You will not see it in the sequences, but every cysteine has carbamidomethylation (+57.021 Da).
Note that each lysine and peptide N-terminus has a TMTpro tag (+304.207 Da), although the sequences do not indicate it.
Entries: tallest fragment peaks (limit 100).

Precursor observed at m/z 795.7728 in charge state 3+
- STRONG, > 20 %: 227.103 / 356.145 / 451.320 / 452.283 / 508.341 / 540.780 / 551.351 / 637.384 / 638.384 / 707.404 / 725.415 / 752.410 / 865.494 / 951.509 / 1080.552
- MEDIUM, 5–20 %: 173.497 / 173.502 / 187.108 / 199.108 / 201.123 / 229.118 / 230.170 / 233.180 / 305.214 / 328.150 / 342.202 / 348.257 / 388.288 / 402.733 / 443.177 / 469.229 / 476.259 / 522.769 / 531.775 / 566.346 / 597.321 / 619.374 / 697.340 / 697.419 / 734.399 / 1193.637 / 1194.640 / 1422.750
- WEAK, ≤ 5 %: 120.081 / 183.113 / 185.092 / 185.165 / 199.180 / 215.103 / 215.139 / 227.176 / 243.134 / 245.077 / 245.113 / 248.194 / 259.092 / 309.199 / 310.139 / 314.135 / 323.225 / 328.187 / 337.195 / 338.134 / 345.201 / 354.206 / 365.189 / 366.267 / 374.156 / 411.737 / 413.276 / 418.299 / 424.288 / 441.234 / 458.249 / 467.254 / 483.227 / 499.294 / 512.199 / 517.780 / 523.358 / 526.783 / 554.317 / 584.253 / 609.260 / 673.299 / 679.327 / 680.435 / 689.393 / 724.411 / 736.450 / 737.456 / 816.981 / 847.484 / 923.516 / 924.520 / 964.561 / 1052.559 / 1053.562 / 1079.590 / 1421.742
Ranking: {"FVSSPEEILDVIDEGK": "99%"}
Modifications: only the fixed ones
Calculated mass: 2384.2972 Da
Mass error: -0.3 ppm
Share of listed intensity explained: 78%
Cleavages seen: 14 of 15
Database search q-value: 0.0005
Protein match: Kinesin heavy chain isoform 5A (Kif5a, Q6QLM7)
Residues: 173-188
Protein's organism: Rattus norvegicus
Measured neutral mass: 2384.297 Da
Fragment assignments: 120.081 -> Imm-F | 185.092 -> SP internal | 187.108 -> VS internal | 199.108 -> PE-CO internal | 199.180 -> IL-CO internal | 201.123 -> LD-CO internal | 215.103 -> DV internal | 215.139 -> EI-CO internal | 227.103 -> PE internal | 227.176 -> IL internal | 229.118 -> LD internal | 243.134 -> EI internal | 245.077 -> DE internal | 259.092 -> EE internal | 305.214 -> tag ion | 314.135 -> SPE internal | 328.187 -> LDV internal | 338.134 -> PEE-H2O internal | 342.202 -> ILD internal | 356.145 -> PEE internal | 424.288 -> a1+ | 443.177 -> SPEE internal | 451.320 -> y1+ | 452.283 -> b1+ | 469.229 -> PEEI internal | 508.341 -> y2+ | 523.358 -> a2+ | 551.351 -> b2+ | 619.374 -> y3-H2O+ | 637.384 -> y3+ | 638.384 -> b3+ | 697.340 -> PEEILD internal | 697.419 -> a4+ | 707.404 -> b4-H2O+ | 725.415 -> b4+ | 734.399 -> y4-H2O+ | 752.410 -> y4+ | 847.484 -> y5-H2O+ | 865.494 -> y5+ | 923.516 -> a6+ | 951.509 -> b6+ | 964.561 -> y6+ | 1052.559 -> a7+ | 1053.562 -> a7+ isotope | 1079.590 -> y7+ | 1080.552 -> b7+ | 1193.637 -> b8+ | 1194.640 -> b8+ isotope | 1421.742 -> b10+ | 1422.750 -> b10+ isotope

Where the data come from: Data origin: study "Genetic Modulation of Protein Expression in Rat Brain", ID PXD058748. In terms of species, the sample is from Rattus norvegicus. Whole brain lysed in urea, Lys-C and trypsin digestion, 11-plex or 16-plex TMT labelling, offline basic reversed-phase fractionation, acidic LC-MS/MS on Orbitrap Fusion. The sample: material: whole brain. Proteins were digested with trypsin. The fragmentation method was HCD, and the measurements were made on Orbitrap Fusion.